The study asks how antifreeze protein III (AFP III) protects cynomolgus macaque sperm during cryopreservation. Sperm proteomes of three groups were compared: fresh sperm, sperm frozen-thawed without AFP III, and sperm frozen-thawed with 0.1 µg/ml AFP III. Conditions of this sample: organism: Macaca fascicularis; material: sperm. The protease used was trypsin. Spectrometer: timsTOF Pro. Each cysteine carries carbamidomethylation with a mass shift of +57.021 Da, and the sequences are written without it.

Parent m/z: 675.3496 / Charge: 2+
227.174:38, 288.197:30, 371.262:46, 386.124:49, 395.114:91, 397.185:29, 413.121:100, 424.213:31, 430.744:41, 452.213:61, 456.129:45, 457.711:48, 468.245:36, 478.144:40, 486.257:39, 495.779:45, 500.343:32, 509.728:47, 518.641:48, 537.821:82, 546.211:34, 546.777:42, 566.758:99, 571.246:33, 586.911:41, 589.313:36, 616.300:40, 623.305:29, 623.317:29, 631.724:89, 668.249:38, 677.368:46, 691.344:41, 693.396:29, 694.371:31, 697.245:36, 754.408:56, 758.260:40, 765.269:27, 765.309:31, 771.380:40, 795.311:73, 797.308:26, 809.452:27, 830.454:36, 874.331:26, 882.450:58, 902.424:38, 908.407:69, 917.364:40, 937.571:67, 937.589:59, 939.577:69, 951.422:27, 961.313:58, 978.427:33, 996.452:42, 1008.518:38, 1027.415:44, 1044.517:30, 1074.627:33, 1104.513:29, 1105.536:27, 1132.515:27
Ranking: {"DCHPWVLPVVK": "99%"}
Intensity explained: 19%
Measured neutral mass: 1348.685 Da
Explained peaks: 937.589 = y8; 1074.627 = y9; 537.821 = y9^2; 413.121 = b3; 795.311 = b6; 908.407 = b7; 1104.513 = b9; 395.114 = b3-18